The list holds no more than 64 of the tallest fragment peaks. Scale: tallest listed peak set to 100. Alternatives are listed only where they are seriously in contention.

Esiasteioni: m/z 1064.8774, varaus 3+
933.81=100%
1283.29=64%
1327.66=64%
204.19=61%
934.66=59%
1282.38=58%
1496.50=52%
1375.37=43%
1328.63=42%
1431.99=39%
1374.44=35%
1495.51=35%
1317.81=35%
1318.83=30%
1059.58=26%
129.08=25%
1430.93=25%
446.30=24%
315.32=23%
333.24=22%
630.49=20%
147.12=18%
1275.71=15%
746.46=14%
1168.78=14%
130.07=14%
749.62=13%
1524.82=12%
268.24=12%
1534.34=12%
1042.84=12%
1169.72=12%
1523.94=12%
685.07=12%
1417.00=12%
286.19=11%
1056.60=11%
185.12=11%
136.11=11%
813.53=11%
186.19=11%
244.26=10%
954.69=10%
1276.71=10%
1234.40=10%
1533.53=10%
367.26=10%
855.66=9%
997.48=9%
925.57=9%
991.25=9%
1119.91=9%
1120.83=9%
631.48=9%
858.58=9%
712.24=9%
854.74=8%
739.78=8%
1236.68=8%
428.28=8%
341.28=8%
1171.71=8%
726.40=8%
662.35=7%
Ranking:
1) VRSSYYVVSGNDPAAEEPSRAVLDALLEGK - confident
Modified residues: none
Molecular formula: C139H222N38O48
Calculated mass: 3191.6099 Da
Mass error: +0.2 ppm
Matched intensity: 50%
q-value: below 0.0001
Observed mass: 3191.610 Da
Order taken from the database: V1-V8, S9-N11, P13-E16, P18-V22, L23-D24
Fragment ions: [(129.08, "y1-H2O or b2++"), (136.11, "imm. Y"), (147.12, "y1"), (204.19, "y2"), (333.24, "y3"), (428.28, "y4-H2O or b7++"), (446.30, "y4"), (630.49, "y6"), (631.48, "y6 isotope"), (685.07, "y13++"), (749.62, "y14++"), (858.58, "y8"), (933.81, "y18++"), (991.25, "y19++"), (997.48, "b28+++"), (1119.91, "y22++"), (1282.38, "b24++"), (1317.81, "b25++"), (1327.66, "b12"), (1328.63, "b12 isotope"), (1374.44, "b26++"), (1430.93, "b27++"), (1495.51, "b28++"), (1523.94, "b29++")]

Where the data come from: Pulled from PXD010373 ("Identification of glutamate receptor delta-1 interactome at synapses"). In terms of species, the sample is from Mus musculus. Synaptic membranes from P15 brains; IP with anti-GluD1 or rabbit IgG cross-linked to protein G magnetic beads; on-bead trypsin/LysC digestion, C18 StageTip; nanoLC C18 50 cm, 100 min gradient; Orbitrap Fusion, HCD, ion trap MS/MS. Sample conditions: strain: Swiss; material: brain synaptic membrane fraction; time: postnatal day 15; extract: immunoprecipitation, on-bead tryptic digest. Proteolysis was carried out with trypsin. The instrument was Orbitrap Fusion Lumos, and the fragmentation method was HCD. Fragment masses are of low resolution, good to about 0.5 m/z.